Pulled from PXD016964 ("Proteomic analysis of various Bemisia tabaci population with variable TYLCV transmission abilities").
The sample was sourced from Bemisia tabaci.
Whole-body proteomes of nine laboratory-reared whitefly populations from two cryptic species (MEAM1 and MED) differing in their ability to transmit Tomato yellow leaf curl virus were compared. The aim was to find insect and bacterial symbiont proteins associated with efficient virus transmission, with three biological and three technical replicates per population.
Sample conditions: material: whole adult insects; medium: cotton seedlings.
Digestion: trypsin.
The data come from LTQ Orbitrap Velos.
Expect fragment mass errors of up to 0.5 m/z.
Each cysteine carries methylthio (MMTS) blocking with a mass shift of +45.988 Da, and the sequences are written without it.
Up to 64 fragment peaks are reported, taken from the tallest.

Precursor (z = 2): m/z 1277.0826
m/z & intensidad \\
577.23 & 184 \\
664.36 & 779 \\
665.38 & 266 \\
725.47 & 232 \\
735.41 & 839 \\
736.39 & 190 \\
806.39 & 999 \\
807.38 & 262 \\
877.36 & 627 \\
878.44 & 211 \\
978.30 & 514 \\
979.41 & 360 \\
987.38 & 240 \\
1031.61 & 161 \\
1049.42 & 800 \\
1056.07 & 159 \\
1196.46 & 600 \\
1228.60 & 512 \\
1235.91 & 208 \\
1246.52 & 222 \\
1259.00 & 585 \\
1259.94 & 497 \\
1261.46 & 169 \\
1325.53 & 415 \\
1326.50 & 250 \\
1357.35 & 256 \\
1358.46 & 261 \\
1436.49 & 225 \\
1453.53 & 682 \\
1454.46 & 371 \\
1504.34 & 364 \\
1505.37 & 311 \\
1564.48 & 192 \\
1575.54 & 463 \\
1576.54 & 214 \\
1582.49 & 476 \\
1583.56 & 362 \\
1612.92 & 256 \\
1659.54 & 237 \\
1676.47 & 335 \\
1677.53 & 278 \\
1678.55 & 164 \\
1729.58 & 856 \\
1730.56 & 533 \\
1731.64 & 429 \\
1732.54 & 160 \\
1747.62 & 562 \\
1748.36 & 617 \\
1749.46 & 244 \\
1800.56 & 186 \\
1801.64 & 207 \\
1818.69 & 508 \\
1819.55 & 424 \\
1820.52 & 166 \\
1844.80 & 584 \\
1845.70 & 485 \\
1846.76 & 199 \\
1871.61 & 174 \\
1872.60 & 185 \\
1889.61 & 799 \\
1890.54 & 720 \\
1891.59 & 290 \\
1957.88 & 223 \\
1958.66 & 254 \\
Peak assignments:
y5+: 577.23
y6+: 664.36
y6+ isotope: 665.38
y7+: 735.41
y7+ isotope: 736.39
y8+: 806.39
y8+ isotope: 807.38
y9+: 877.36
y9+ isotope: 878.44
y10+: 978.30
y10+ isotope: 979.41
y11+: 1049.42
y12+: 1196.46
b10+: 1228.60
y13+: 1325.53
y13+ isotope: 1326.50
b11+: 1357.35
b11+ isotope: 1358.46
y14-NH3+: 1436.49
y14+: 1453.53
y14+ isotope: 1454.46
b12+: 1504.34
b12+ isotope: 1505.37
b13+: 1575.54
b13+ isotope: 1576.54
y15+: 1582.49
y15+ isotope: 1583.56
b14-NH3+: 1659.54
b14+: 1676.47
b14+ isotope: 1677.53
y16+: 1729.58
y16+ isotope: 1730.56
b15+: 1747.62
b16-H2O+: 1800.56
b16+: 1818.69
b16+ isotope: 1819.55
y17+: 1844.80
y17+ isotope: 1845.70
b17-H2O+: 1871.61
b17-H2O+ isotope: 1872.60
b17+: 1889.61
b17+ isotope: 1890.54
y18+: 1957.88
Peptide call: LCYVALDFEQEM[Oxidation]ATAAASTSLEK
Confidence in the match: 99%
Runners-up: nothing close
Error: +0.9 ppm | Backbone bonds with an ion: 14 of 22 | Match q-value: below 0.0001 | Measured neutral mass: 2552.151 Da | Stretches of unproven order: L1-A5, T19-K23